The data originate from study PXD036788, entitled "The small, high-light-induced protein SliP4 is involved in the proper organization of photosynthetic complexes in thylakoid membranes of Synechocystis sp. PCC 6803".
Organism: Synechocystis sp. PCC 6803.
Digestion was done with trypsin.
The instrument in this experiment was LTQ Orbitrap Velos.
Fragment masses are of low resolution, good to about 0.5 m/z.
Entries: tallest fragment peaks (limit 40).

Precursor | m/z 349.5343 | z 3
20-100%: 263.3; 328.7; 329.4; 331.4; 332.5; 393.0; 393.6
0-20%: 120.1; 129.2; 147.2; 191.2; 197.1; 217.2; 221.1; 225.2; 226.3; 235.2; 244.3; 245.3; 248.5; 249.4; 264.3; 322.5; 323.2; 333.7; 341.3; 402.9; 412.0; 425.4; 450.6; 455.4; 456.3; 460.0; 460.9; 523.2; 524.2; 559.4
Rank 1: FDPKVLAEK (very likely)
Modifications: none | Calculated monoisotopic mass: 1045.5808 Da | Precursor error: +0.3 ppm | Share of listed intensity explained: 27% | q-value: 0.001 | Observed mass: 1045.581 Da
Fragment assignments:
| m/z | ion |
|---|---|
| 393.0 | y7^2 |
| 263.3 | b2 +FD |
| 235.2 | a2 |